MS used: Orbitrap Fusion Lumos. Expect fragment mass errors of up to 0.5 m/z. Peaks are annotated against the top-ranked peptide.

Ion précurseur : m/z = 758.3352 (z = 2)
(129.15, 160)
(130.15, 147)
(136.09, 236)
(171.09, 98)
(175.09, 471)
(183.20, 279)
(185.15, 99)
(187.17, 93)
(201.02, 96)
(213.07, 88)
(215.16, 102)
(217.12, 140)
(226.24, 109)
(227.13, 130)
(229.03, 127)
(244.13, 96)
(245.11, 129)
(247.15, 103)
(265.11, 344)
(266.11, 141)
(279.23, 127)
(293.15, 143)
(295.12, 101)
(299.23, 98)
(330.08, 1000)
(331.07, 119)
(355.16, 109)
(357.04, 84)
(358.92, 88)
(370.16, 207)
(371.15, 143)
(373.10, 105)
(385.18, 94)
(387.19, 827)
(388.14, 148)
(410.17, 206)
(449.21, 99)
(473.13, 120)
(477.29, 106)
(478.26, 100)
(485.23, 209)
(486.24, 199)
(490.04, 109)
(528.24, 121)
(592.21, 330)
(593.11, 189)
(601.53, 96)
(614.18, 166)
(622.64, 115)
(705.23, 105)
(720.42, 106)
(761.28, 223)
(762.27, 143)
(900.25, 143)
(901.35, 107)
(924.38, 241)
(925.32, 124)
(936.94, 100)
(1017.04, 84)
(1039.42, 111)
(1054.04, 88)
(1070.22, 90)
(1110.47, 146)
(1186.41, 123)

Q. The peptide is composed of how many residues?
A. The peptide is 12 residues long.

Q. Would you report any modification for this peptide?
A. Yes, the peptide carries ammonia loss on the N-terminus and oxidation on M3.

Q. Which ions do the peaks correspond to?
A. y1 at 175.09, y3 at 387.19, y4 at 486.24, y5 at 614.18, y6 at 761.28, y7 at 924.38, y8 at 1039.42, y9 at 1186.41, b2 at 183.20, b3 at 330.08, b4 at 477.29, b5 at 592.21, y3-NH3 at 370.16, a4 at 449.21, immonium Y at 136.09, y3 13C at 388.14, y6 13C at 762.27, y7 13C at 925.32

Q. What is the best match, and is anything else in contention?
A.
#1 (-nh3)-QAM(ox)FDYFQVPDR (confidence 0.99)

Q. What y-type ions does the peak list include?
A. y1, y3, y4, y5, y6, y7, y8 and y9.